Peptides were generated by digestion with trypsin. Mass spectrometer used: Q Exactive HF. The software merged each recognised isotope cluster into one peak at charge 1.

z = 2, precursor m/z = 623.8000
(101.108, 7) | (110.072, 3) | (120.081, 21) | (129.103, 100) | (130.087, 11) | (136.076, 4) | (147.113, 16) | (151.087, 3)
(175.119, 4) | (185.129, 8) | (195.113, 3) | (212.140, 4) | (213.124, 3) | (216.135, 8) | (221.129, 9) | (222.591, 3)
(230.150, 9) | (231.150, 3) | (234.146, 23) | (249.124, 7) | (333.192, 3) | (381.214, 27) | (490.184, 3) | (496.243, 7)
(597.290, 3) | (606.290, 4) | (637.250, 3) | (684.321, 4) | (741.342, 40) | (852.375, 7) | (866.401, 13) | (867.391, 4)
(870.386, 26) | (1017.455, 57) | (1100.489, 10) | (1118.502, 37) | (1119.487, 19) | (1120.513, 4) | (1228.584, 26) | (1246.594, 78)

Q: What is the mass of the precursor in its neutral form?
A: M = (m/z − 1.00728) × 2 = 1245.585 Da.

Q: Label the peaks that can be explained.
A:
* 147.11 = y1
* 234.15 = y2
* 381.21 = y3
* 496.24 = y4
* 597.29 = y5
* 684.32 = y6
* 741.34 = y7
* 870.39 = y8
* 1017.46 = y9
* 1118.50 = y10
* 230.15 = b2
* 1100.49 = b10
* 129.10 = y1-H2O
* 130.09 = y1-NH3
* 216.14 = y2-H2O
* 852.38 = y8-H2O
* 212.14 = b2-H2O
* 213.12 = b2-NH3
* 101.11 = a1
* 1246.59 = p
* 221.13 = internal TF-CO
* 249.12 = internal TF
* 120.08 = imm F

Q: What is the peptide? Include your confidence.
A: KTFEGSTDFSK, probability 99%

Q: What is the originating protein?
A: Uncharacterized protein (VDGE_00235, A0A444RX01), residues 291 to 301 (not unique: other genes encoding it, 1).

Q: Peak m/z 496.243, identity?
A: The m/z 496.243 peak is y4, meaning the last 4 residues (DFSK), charge 1+.

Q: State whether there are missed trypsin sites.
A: The number of missed sites is 1: after K1.

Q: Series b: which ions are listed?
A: b2 and b10.